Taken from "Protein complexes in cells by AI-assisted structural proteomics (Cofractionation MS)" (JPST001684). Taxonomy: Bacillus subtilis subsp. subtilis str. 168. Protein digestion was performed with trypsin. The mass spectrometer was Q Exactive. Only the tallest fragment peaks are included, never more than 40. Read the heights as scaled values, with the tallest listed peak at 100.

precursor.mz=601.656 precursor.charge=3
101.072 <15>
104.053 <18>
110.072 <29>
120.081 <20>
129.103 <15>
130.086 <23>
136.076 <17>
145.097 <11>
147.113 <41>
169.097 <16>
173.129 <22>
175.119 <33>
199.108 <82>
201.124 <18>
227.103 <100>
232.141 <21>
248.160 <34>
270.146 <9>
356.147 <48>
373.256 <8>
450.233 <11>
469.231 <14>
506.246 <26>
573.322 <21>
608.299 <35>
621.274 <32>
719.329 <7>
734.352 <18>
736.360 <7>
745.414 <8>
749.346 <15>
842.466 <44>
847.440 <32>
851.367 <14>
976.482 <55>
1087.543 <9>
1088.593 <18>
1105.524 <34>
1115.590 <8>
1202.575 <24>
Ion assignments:
y1+ +K 147.113
y5+ 573.322
y7+ +AT 745.414
y8+ +P 842.466
b7+ 749.346
y1-H2O+ 129.103
y1-NH3+ 130.086
a2+ 145.097
Q immonium 101.072
Y immonium 136.076
Peptide candidates: {"TAQYADVVLPATPSLEK": 0.90}
Modified residues: none
Molecular formula: C81H131N19O27
Calculated mass: 1801.9462 Da
Share of listed intensity explained: 21%
Backbone bonds with an ion: 5 of 16
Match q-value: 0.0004
Source protein: Putative formate dehydrogenase YrhE (yrhE, Q795Y4)
Position in protein: 691-707
Precursor neutral mass: 1801.946 Da
Residues the ladder does not order: T1-V7, V8-L9, A11-T12, P13-E16